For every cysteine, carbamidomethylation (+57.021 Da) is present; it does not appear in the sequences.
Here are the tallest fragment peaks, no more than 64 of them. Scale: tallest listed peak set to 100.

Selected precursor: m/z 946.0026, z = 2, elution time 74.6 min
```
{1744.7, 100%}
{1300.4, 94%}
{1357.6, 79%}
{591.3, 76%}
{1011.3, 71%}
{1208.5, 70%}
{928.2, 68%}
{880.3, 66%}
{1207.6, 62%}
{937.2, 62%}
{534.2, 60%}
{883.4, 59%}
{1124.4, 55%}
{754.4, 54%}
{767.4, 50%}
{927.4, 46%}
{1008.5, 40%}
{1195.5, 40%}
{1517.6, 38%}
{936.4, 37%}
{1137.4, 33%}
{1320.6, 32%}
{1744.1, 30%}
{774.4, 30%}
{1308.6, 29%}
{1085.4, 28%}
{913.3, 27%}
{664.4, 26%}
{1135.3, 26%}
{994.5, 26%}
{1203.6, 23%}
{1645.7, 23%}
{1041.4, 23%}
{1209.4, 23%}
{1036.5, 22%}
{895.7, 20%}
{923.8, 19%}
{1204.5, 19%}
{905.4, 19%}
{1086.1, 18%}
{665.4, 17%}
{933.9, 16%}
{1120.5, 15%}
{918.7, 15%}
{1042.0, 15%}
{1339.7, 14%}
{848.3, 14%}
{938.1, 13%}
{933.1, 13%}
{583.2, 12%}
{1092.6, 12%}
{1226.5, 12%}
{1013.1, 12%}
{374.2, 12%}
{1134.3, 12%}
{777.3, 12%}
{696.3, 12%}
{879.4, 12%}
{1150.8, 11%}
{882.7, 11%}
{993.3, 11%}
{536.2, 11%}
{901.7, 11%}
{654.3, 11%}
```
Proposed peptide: LVLDAALALQEYGCQVK
Probability correct: 99%
Could also be: none in contention
Theoretical neutral mass: 1889.9921 Da
Mass error: -0.8 ppm
Backbone bonds with an ion: 11 of 16
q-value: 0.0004
From protein: Alpha-1,3/1,6-mannosyltransferase ALG2 (Alg2, A6KJG8)
Position in protein: 32-48
Neutral mass: 1889.991 Da
Stretches of unproven order: L1-A6
Fragment ions:
374.2: y(3)
534.2: y(4)
583.2: b(6)
591.3: y(5)
696.3: b(7)
754.4: y(6)
767.4: b(8)
774.4: y(14)-H2O^2
880.3: b(9)
883.4: y(7)
937.2: precursor-H2O^2
993.3: y(8)-H2O
1008.5: b(10)
1011.3: y(8)
1120.5: b(11)-NH3
1124.4: y(9)
1137.4: b(11)
1195.5: y(10)
1308.6: y(11)
1339.7: b(13)-H2O
1357.6: b(13)
1517.6: b(14)
1645.7: b(15)
1744.7: b(16)

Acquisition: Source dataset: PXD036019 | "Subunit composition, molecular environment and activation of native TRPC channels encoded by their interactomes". The study's record names Mus musculus and Rattus norvegicus. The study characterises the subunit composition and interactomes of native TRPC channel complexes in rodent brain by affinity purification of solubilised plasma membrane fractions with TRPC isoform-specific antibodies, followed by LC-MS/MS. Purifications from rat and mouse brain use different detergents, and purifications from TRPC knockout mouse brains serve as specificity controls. Conditions of this sample: material: brain plasma membrane-enriched fraction; extract: solubilised in ComplexioLyte CL-91. Protein digestion was performed with trypsin. The fragments were produced by CID. Expect fragment mass errors of up to 0.5 m/z.